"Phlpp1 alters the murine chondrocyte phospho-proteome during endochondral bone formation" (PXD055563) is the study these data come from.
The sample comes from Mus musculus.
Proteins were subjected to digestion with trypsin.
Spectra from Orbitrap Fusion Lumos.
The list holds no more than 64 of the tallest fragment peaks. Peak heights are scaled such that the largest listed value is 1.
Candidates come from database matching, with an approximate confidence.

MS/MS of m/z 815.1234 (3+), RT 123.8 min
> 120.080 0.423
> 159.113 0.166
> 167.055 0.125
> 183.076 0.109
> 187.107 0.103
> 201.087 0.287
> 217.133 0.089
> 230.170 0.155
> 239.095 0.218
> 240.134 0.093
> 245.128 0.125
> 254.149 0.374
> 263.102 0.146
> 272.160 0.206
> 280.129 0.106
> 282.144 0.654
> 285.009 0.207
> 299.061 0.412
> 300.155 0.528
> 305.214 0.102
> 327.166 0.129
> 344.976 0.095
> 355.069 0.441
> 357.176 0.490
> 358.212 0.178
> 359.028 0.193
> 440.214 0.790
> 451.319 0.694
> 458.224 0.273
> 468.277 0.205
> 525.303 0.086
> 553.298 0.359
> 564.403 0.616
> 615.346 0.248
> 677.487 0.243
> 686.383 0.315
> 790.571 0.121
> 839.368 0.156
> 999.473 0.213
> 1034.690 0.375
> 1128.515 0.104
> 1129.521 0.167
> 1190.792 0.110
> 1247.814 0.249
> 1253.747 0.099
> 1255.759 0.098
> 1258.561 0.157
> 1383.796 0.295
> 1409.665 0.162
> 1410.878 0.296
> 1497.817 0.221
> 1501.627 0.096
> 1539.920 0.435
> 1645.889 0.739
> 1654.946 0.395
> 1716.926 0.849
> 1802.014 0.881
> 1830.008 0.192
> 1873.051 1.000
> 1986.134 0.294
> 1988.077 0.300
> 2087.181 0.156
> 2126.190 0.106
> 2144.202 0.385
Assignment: [Acetyl]-ASVGTLAFDEYGRPFLIIK[TMTpro] [99%]
Modified residues: acetylation on the N-terminus and a TMTpro tag on K19; Calculated mass: 2442.3483 Da; Precursor error: +0.0 ppm; Intensity explained: 62%; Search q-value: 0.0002; From protein: T-complex protein 1 subunit epsilon (Cct5, P80316); Precursor neutral mass: 2442.348 Da; Order not fixed by the main ion series: A1-S2, P14-F15
Interpreted peaks: 451.319 (y1); 564.403 (y2); 677.487 (y3); 790.571 (y4); 1034.690 (y6); 1190.792 (y7); 1247.814 (y8); 1410.878 (y9); 1539.920 (y10); 1654.946 (y11); 1802.014 (y12); 1873.051 (y13); 1986.134 (y14); 2087.181 (y15); 2144.202 (y16); 201.087 (b2); 300.155 (b3); 357.176 (b4); 458.224 (b5); 1409.665 (b13); 2126.190 (y16-H2O); 183.076 (b2-H2O); 282.144 (b3-H2O); 440.214 (b5-H2O); 553.298 (b6-H2O); 272.160 (a3); 159.113 (SV-CO internal); 187.107 (SV internal); 217.133 (PF-CO internal); 245.128 (PF internal); 263.102 (FD internal); 358.212 (PFL internal); 120.080 (imm F); 305.214 (whole tag)